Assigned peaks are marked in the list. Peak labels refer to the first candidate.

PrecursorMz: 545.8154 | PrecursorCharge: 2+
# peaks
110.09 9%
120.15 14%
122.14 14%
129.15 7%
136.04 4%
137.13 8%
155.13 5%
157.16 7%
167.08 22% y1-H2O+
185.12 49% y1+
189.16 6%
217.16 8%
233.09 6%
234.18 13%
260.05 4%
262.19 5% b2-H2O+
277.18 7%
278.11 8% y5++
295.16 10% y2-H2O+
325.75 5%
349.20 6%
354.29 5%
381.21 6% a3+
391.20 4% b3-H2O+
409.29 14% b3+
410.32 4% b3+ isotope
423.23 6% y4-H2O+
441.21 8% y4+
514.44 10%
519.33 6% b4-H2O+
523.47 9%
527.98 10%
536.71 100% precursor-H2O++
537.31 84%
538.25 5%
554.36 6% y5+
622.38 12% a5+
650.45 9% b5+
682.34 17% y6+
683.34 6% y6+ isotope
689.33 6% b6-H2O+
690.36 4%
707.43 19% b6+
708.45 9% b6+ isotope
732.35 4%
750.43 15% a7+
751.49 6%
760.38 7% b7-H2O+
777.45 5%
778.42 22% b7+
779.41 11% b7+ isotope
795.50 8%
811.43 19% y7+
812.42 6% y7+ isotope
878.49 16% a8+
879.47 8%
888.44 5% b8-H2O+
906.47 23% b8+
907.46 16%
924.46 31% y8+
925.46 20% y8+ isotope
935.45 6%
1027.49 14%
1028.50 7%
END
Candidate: R(+10.01)LEQLGAQR(+10.01) (0.99)
Mods: a heavy SILAC label on R1 and a heavy SILAC label on R9 | Elemental formula: C32[13C]12H79N9[15N]8O14 | Calculated monoisotopic mass: 1089.6158 Da | Precursor error: +0.4 ppm | From protein: NADPH--cytochrome P450 reductase (POR, P16435) | Residues: 191-199

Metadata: The biological material was derived from Homo sapiens. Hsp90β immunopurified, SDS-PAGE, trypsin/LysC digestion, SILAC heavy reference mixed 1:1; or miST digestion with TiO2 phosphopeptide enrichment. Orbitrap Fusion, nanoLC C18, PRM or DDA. Recorded on Orbitrap Fusion. MS2 resolution: low (0.5 m/z tolerance).